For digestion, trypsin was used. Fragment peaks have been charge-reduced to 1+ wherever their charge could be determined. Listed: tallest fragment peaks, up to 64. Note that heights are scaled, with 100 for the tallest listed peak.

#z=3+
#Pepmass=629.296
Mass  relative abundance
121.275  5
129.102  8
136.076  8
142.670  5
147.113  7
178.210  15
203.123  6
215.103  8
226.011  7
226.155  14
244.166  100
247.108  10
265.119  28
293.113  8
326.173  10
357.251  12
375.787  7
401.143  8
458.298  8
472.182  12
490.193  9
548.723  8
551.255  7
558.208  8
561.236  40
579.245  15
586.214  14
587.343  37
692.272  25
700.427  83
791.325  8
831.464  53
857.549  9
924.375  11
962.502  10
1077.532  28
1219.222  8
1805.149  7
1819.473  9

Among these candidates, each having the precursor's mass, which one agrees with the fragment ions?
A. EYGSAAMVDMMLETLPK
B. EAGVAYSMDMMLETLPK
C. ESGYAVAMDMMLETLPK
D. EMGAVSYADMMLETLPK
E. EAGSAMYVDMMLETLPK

A

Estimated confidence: 0.99
Marked peaks: y1-18 129.102 | imm(Y) 136.076 | y1 147.113 | int VD 215.103 | y2-18 226.155 | y2 244.166 | a2 265.119 | b2 293.113 | y3 357.251 | y4 458.298 | b5-18 490.193 | b6-18 561.236 | b6 579.245 | y5 587.343 | b7-18 692.272 | y6 700.427 | y7 831.464 | b9 924.375 | y8 962.502 | y9 1077.532